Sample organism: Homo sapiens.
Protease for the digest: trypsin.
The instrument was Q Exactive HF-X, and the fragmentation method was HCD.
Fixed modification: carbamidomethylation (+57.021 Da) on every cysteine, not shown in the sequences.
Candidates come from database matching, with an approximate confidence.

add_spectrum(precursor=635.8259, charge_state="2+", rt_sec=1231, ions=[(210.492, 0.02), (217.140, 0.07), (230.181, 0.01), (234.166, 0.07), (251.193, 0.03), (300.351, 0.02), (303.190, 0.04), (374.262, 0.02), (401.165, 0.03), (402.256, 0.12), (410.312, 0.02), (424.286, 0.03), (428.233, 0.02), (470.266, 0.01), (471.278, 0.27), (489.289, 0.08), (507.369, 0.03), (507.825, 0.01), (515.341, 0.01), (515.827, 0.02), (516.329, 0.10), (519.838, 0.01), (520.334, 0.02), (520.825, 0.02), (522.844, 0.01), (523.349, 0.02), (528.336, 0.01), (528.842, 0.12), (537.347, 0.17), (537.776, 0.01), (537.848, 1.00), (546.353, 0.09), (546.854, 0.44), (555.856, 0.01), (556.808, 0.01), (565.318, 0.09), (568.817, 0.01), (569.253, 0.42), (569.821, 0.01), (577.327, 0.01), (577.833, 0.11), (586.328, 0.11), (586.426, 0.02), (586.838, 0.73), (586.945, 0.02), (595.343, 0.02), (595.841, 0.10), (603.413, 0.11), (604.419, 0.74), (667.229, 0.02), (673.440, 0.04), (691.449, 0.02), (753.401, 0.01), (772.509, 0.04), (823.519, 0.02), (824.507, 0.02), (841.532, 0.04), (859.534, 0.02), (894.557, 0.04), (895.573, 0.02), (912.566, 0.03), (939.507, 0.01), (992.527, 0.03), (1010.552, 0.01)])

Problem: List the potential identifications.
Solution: AR[Label:13C(6)]S[Phospho]VS[Phospho]PPPK[Label:2H(4)]R[Label:13C(6)]
Confidence in the match: 0.99

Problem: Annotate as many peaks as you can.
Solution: [(410.31, "y3"), (507.37, "y4"), (604.42, "y5"), (234.17, "b2"), (401.17, "b3"), (667.23, "b5"), (673.44, "y6-98"), (753.40, "y6-18"), (772.51, "y7-98"), (939.51, "y8-98"), (217.14, "b2-17"), (303.19, "b3-98"), (402.26, "b4-98"), (569.25, "b5-98"), (992.53, "b9-98"), (586.84, "precursor-98^2"), (230.18, "int. PK[Label:2H(4)]"), (424.29, "int. PPPK[Label:2H(4)]")]

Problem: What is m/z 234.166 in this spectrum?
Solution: Peak at m/z 234.166, assigned b2: the first 2 residues (AR), charge 1+.

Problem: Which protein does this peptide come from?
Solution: Serine/arginine-rich splicing factor 6 (SRSF6, Q13247), residues 312 to 321.